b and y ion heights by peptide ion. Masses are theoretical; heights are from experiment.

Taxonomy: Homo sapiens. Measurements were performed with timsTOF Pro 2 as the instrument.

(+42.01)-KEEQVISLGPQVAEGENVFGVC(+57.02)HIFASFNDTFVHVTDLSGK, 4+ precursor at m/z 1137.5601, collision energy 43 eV
(385.208, 100) b6++, (769.409, 22) b6, (856.441, 20) b7, (856.452, 21) y8
(1441.213, 49) b26++

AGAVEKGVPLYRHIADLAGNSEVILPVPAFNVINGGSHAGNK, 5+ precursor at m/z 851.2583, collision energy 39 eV
(389.214, 67) y4, (527.275, 20) y11++, (556.309, 30) b6, (613.305, 55) y6
(613.330, 36) b7, (621.354, 89) b12++, (712.399, 37) b8, (727.348, 37) y8
(741.876, 72) y15++, (746.425, 39) b14++, (791.410, 73) y16++, (839.457, 15) b16++
(839.937, 100) y17++, (841.391, 63) y9, (895.999, 58) b17++, (896.479, 76) y18++
(931.518, 72) b18++, (953.021, 46) y19++, (954.475, 65) y10, (960.029, 29) b19++
(1017.050, 70) b20++, (1053.544, 29) y11, (1060.566, 45) b21++, (1067.076, 84) y21++
(1085.599, 69) b11, (1110.592, 20) y22++, (1125.087, 54) b22++, (1167.587, 57) y12
(1174.621, 56) b23++, (1231.164, 93) b24++, (1231.643, 62) y25++, (1287.706, 44) b25++
(1288.185, 37) y26++, (1482.745, 48) y15

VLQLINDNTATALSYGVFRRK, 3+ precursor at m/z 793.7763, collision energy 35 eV
(213.160, 23) b2, (341.218, 100) b3, (454.302, 51) b4, (506.788, 30) y8++
(567.386, 25) b5, (649.372, 25) y11++, (681.429, 52) b6, (684.891, 27) y12++
(735.415, 25) y13++, (792.436, 27) y14++, (796.456, 39) b7, (849.950, 39) y15++
(906.971, 63) y16++, (910.499, 14) b8, (963.513, 71) y17++, (1011.547, 14) b9
(1020.055, 56) y18++, (1084.085, 34) y19++, (1140.627, 18) y20++, (1183.632, 18) b11

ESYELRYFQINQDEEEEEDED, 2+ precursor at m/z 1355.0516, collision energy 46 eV
(622.272, 63) b5, (765.242, 73) y6, (894.285, 100) y7, (1138.354, 42) y9
(1329.647, 59) b10

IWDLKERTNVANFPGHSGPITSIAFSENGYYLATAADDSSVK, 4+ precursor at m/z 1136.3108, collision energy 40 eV
(420.245, 21) y4, (620.806, 80) y12++, (650.299, 43) y6, (721.336, 38) y7
(792.373, 100) y8, (893.421, 44) y9, (895.908, 45) y17++, (964.458, 40) y10
(969.442, 41) y18++, (1077.542, 61) y11, (1240.606, 30) y12, (1267.661, 33) b23++
(1376.714, 38) b25++, (1403.669, 10) y13, (1460.690, 20) y14, (1574.733, 36) y15

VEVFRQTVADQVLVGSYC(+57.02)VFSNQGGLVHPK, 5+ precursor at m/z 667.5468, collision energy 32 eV
(430.735, 63) b7++, (475.255, 45) b4, (480.269, 95) b8++, (480.293, 59) y4
(592.315, 56) y11++, (637.330, 90) b11++, (759.415, 41) b6, (821.452, 49) b15++
(835.478, 43) y8, (846.912, 64) y15++, (875.422, 62) y16++, (924.957, 68) y17++
(949.521, 47) y9, (959.531, 80) b8, (981.499, 7) y18++, (1030.568, 35) b9
(1031.033, 100) y19++, (1036.553, 57) y10, (1145.595, 36) b10, (1183.622, 53) y11
(1485.806, 39) b13